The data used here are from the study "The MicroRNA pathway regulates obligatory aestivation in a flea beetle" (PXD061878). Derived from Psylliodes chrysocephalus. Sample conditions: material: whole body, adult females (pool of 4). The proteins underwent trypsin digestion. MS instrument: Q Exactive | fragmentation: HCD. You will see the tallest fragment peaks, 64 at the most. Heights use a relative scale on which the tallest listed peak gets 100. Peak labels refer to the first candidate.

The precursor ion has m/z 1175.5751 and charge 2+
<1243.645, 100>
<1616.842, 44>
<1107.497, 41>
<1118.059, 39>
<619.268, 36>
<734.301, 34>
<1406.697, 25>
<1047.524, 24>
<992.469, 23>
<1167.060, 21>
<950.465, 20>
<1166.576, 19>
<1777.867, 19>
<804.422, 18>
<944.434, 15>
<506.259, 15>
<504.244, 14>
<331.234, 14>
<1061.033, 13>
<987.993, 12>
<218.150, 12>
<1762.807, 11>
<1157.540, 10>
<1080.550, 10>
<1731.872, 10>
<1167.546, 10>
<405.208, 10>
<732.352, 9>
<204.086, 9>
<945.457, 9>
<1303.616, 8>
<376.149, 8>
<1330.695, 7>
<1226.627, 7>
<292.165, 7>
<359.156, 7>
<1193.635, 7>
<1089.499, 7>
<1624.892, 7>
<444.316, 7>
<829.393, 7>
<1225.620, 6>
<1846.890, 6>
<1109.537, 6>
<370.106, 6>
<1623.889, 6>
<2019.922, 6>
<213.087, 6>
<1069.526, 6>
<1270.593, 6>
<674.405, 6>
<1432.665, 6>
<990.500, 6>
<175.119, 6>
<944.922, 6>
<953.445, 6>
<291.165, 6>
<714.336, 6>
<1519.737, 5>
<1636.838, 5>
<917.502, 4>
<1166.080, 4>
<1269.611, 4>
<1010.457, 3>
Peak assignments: y3 = 291.165, y4 = 405.208, y5 = 506.259, y8 = 804.422, y9 = 990.500, y10 = 1047.524, y12 = 1243.645, y13 = 1406.697, y15 = 1616.842, y16 = 1731.872, y17 = 1846.890, y18++ = 987.993, y19++ = 1069.526, y20++ = 1118.059, b2 = 213.087, b3 = 376.149, b4 = 504.244, b5 = 619.268, b6 = 734.301, b8 = 944.434, b9 = 1107.497, b11 = 1303.616, y12-H2O = 1225.620, y12-NH3 = 1226.627, y20-NH3++ = 1109.537, b9-H2O = 1089.499, parent-H2O++ = 1166.576, parent-NH3++ = 1167.060, YK internal = 292.165, KDD internal = 359.156
Proposed sequence: DPYKDDPLYPVGWGQLTNSGK (0.99)
Modified residues: none; Molecular formula: C107H156N26O34; Theoretical neutral mass: 2349.1277 Da; Intensity explained: 66%; Bond coverage: 14 of 20; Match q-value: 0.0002; Protein match: Acid phosphatase (PSYICH_LOCUS10481, A0A9P0D4T7); Protein's organism: Psylliodes chrysocephalus; Measured neutral mass: 2349.136 Da